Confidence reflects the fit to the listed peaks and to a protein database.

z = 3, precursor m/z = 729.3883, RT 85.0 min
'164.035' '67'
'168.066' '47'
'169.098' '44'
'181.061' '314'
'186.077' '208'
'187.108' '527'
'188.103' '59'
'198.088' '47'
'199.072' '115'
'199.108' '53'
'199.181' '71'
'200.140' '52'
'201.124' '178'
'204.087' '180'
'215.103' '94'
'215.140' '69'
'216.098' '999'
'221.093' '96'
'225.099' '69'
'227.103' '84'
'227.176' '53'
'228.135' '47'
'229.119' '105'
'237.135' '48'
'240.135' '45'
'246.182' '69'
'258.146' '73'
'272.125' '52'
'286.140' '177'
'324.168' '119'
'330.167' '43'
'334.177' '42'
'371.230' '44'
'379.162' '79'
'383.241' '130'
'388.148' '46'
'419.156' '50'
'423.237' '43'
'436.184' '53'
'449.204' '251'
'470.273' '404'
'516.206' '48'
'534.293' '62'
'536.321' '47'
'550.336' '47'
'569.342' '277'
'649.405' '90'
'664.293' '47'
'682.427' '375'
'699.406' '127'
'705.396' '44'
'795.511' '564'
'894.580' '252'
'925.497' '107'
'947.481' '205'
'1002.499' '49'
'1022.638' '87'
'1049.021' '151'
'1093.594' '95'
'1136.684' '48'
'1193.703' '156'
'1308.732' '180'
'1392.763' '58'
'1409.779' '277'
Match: SQYGLDITDGNQVLLVSHVK
Estimated probability: 0.99
Other possibilities: n/a
Molecular formula: C96H156N26O32
Calculated mass: 2185.1379 Da
Explained intensity: 74%
Bond coverage: 16 of 19
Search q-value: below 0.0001
Order not shown by the fragments: S1-Q2, L5-D6, V19-K20
Annotated peaks: 246.182 is y2 +VK | 383.241 is y3 +H | 470.273 is y4 +S | 569.342 is y5 +V | 682.427 is y6 +L | 795.511 is y7 +L | 894.580 is y8 +V | 1022.638 is y9 +Q | 1136.684 is y10 +N | 1193.703 is y11 +G | 1308.732 is y12 +D | 1409.779 is y13 +T | 705.396 is y13²⁺ | 216.098 is b2 +SQ | 379.162 is b3 +Y | 436.184 is b4 +G | 664.293 is b6 +LD | 1392.763 is y13-NH3 | 198.088 is b2-H2O | 199.072 is b2-NH3 | 419.156 is b4-NH3 | 188.103 is a2 | 169.098 is internal VS-H2O | 187.108 is internal VS | 199.181 is internal LL-CO | 200.140 is internal QV-CO | 201.124 is internal LD-CO | 215.140 is internal IT | 221.093 is internal YG | 225.099 is internal SH | 227.176 is internal LL | 228.135 is internal QV | 229.119 is internal LD | 237.135 is internal HV | 286.140 is internal GLD | 324.168 is internal VSH | 330.167 is internal DIT | 334.177 is internal YGL | 388.148 is internal TDGN | 423.237 is internal VSHV | 449.204 is internal YGLD

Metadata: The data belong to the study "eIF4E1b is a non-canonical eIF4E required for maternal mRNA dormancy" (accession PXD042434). Species: Danio rerio. Enzyme used for proteolysis: trypsin. Ions fragmented via HCD.